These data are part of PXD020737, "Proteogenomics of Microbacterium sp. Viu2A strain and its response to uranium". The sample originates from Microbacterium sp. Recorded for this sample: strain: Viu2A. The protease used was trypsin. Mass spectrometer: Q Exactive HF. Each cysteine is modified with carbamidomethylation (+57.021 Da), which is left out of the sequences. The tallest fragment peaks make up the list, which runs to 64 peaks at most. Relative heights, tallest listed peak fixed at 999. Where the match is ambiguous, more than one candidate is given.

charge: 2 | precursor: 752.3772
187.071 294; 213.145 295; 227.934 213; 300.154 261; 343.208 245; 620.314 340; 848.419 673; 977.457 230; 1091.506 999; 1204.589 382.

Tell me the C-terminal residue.
Arginine (R)

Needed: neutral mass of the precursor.
1502.740 Da, calculated as (m/z − 1.00728) × 2.

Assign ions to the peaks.
343.208: y(3) +APR | 620.314: y(5) +YN | 848.419: y(7) +DL | 977.457: y(8) +E | 1091.506: y(9) +N | 1204.589: y(10) +L | 187.071: b(2) +EG | 300.154: b(3) +I

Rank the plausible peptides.
1. EGILNEDLYNAPR: 99%

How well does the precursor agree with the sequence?
Error +2.2 ppm vs. calculated m/z 752.3755.

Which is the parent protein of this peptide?
Dicarboxylate/amino acid:cation symporter (NMQ05_15715, A0ACD4B4E3, Microbacterium maritypicum), residues 433 to 445; number of other genes with the same peptide: 2.

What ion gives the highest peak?
m/z 1091.506 represents y(9), namely the last 9 residues (NEDLYNAPR), charge 1+.